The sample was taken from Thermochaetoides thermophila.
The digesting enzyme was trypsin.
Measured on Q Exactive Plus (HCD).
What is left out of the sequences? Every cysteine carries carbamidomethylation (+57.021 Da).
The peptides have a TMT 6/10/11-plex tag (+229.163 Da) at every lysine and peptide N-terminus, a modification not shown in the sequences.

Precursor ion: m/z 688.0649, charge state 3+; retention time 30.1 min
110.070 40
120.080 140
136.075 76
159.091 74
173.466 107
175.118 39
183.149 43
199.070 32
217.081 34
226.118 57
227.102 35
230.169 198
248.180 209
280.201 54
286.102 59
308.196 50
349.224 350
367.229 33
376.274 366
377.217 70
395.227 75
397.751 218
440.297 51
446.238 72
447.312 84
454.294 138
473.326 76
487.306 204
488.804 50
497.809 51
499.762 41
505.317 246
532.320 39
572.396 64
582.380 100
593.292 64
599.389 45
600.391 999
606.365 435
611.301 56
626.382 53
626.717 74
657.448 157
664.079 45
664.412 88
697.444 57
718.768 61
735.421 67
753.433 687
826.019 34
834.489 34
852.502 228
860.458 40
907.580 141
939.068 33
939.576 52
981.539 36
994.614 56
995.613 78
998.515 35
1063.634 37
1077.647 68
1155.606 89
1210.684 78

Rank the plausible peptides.
  VASLPPISSEVFTEK | almost certain, 99%

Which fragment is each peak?
120.08 [Imm-F] | 199.07 [internal SE-H2O] | 217.08 [internal SE] | 230.17 [intact tag] | 308.20 [internal LPP] | 376.27 [y_1+] | 377.22 [y_4++] | 395.23 [internal SLPP] | 487.31 [b_3+] | 505.32 [y_2+] | 572.40 [a_4+] | 582.38 [b_4-H2O+] | 600.39 [b_4+] | 606.37 [y_3+] | 611.30 [internal PPISSE] | 697.44 [b_5+] | 735.42 [y_4-H2O+] | 753.43 [y_4+] | 834.49 [y_5-H2O+] | 852.50 [y_5+] | 907.58 [b_7+] | 981.54 [y_6+] | 994.61 [b_8+] | 1063.63 [b_9-H2O+] | 1155.61 [y_8+] | 1210.68 [b_10+]

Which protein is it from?
Cytoplasmic 60S subunit biogenesis factor REI1 homolog (CTHT_0044240, G0S920, Chaetomium thermophilum), residues 50 to 64.

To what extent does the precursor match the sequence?
Error -1.7 ppm vs. calculated m/z 688.0661.

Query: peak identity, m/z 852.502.
The annotation at m/z 852.502 is y_5+, which stands for the last 5 residues (VFTEK), charge 1+.

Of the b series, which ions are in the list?
b3, b4, b5, b7, b8 and b10.